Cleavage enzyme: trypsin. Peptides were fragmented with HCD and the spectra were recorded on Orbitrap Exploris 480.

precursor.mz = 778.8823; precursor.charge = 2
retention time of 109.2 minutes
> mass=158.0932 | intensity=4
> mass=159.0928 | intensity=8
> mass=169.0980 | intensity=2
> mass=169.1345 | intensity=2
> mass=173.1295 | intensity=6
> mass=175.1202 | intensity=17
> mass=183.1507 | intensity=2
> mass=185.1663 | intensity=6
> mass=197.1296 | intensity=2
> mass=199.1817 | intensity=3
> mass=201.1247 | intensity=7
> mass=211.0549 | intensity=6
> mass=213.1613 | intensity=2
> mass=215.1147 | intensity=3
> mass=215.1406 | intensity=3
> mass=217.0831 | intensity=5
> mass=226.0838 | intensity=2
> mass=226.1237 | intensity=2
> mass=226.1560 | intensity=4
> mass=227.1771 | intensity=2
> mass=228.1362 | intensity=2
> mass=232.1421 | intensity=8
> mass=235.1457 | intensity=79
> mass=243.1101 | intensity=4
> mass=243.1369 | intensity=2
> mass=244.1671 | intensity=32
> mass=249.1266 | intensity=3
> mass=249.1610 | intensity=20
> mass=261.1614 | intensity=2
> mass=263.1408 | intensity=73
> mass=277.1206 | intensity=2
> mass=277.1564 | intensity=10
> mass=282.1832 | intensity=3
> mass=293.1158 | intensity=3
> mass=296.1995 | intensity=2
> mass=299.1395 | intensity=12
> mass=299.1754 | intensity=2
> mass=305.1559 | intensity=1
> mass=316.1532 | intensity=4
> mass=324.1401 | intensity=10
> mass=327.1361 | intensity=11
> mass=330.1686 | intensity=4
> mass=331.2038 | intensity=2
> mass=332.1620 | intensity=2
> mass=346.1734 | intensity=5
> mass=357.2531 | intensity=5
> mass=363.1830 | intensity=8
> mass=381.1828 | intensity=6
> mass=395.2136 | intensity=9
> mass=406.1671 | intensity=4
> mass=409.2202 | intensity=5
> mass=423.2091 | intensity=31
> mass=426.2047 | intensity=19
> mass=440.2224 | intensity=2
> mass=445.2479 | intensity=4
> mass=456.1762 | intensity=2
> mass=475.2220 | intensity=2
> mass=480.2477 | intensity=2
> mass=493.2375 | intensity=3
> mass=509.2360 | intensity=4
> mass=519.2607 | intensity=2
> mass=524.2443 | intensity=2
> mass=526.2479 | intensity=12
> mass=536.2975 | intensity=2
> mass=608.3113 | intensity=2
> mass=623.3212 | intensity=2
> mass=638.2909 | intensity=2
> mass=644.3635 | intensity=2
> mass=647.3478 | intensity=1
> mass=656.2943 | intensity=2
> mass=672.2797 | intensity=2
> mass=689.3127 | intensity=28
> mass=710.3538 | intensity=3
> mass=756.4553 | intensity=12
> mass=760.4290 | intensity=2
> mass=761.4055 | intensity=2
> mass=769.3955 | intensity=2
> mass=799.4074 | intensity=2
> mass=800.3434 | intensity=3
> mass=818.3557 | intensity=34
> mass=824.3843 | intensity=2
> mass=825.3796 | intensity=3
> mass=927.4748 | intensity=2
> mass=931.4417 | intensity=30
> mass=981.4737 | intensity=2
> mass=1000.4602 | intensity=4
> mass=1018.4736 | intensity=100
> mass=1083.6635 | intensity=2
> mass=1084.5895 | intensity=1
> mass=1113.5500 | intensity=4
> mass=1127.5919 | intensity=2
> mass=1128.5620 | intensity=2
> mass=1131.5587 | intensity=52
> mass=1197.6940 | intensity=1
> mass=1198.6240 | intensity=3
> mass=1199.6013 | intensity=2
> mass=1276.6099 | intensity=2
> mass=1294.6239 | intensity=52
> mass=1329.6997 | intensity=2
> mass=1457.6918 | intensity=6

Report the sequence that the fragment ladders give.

The neutral mass is 1555.750 Da for the 2+ precursor at m/z 778.8823.

Reading from the C-terminal end, the y series starts at water plus a proton (19.018):
y1 175.1202: +156.1024 = R
y2 232.1421: +57.0219 = G
y3 363.1830: +131.0409 = M
y4 526.2479: +163.0649 = Y
y5 689.3127: +163.0648 = Y
y6 818.3557: +129.0430 = E
y7 931.4417: +113.0860 = L/I
y8 1018.4736: +87.0319 = S
y9 1131.5587: +113.0851 = L/I
y10 1294.6239: +163.0652 = Y
y11 1457.6918: +163.0679 = Y
Between the last y ion and the whole peptide (MH+): 99.07 = V

From the N-terminus, the b series, with one proton (1.007) as its origin:
b2 263.1408: +262.1335 = a gap that may be V + Y (this step gives no order)
b3 426.2047: +163.0639 = Y

The matched peptide is VYYLSLEYYMGR, calculated mass 1555.738 Da. Telling L from I takes more than these masses.

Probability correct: 99%
Ions assigned: 175.1202 -> y(1); 232.1421 -> y(2); 363.1830 -> y(3); 526.2479 -> y(4); 689.3127 -> y(5); 818.3557 -> y(6); 931.4417 -> y(7); 1018.4736 -> y(8); 1131.5587 -> y(9); 1294.6239 -> y(10); 1457.6918 -> y(11); 263.1408 -> b(2); 426.2047 -> b(3); 158.0932 -> y(1)-NH3; 215.1147 -> y(2)-NH3; 672.2797 -> y(5)-NH3; 800.3434 -> y(6)-H2O; 1000.4602 -> y(8)-H2O; 1113.5500 -> y(9)-H2O; 1276.6099 -> y(10)-H2O; 608.3113 -> b(5)-H2O; 235.1457 -> a(2); 173.1295 -> int(LS-CO); 201.1247 -> int(LS); 215.1406 -> int(LE-CO); 243.1369 -> int(LE); 249.1610 -> int(YL-CO); 277.1564 -> int(YL); 293.1158 -> int(EY); 299.1395 -> int(YY-CO); 327.1361 -> int(YY); 330.1686 -> int(SLE); 440.2224 -> int(YYL); 456.1762 -> int(EYY)